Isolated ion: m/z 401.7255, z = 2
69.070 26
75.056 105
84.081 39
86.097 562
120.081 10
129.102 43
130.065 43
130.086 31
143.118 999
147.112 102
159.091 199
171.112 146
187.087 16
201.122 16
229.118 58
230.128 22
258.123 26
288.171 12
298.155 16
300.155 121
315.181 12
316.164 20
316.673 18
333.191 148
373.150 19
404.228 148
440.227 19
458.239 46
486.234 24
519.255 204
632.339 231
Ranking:
1) GIIDAWK (prob. 0.99)
Modifications: none
Molecular formula: C38H59N9O10
Share of listed intensity explained: 92%
Bond coverage: 5 of 6
Residues whose order the peaks leave open: G1-I2
Fragment assignments:
imm. K-NH3 84.081
imm. L/I 86.097
y1-H2O 129.102
y1-NH3 130.086
a2 143.118
y1 147.112
imm. W 159.091
b2 171.112
int. ID-CO 201.122
int. ID 229.118
int. AW-CO 230.128
int. AW 258.123
int. IDA 300.155
y2-H2O 315.181
y2-NH3 316.164
y5++ 316.673
y2 333.191
int. DAW 373.150
y3 404.228
int. IDAW 486.234
y4 519.255
y5 632.339

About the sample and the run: Organism(s): Segatella baroniae B14. Conditions of this sample: strain: B14; material: cells; medium: M2-B. Protease used: trypsin. Fragment spectra were generated by HCD and measured on Q Exactive HF.